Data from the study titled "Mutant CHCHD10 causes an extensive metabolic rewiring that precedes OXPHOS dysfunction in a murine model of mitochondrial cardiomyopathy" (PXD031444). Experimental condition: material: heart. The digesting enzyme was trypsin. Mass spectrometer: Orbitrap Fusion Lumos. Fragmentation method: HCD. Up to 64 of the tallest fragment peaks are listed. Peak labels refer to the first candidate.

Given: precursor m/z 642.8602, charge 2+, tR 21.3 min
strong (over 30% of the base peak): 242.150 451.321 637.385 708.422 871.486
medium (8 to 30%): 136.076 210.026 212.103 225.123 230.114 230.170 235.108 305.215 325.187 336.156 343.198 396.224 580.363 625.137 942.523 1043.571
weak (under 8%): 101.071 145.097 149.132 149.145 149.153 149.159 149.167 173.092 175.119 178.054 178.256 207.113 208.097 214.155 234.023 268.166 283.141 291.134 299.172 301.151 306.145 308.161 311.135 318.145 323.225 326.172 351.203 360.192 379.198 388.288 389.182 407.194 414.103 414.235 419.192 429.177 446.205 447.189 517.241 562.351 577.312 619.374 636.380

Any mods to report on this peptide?
Affirmative: a TMTpro tag on K9.

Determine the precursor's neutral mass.
Subtract 1.00728 from the m/z and multiply the result by 2: 1283.706 Da.

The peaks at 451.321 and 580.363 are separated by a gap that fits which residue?
The residue mass of glutamate (E) is 129.043, which matches the gap of 129.042.

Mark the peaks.
101.071 Q immonium | 136.076 Y immonium | 145.097 internal TA-CO | 173.092 internal TA | 207.113 internal AY-CO | 212.103 internal QT-H2O | 214.155 a2 | 225.123 b2-NH3 | 230.114 internal QT | 235.108 internal AY | 242.150 b2 | 283.141 internal QTA-H2O | 301.151 internal QTA | 305.215 cleaved tag | 306.145 internal AYA | 318.145 internal TAY-H2O | 325.187 b3-H2O | 326.172 b3-NH3 | 336.156 internal TAY | 343.198 b3 | 396.224 b4-H2O | 407.194 internal TAYA | 414.235 b4 | 451.321 y1 | 562.351 y2-H2O | 577.312 y8-H2O²⁺ | 580.363 y2 | 619.374 y3-H2O | 637.385 y3 | 708.422 y4 | 871.486 y5 | 942.523 y6 | 1043.571 y7

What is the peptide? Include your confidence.
LQTAYAGEK(tmtpro), probability 99%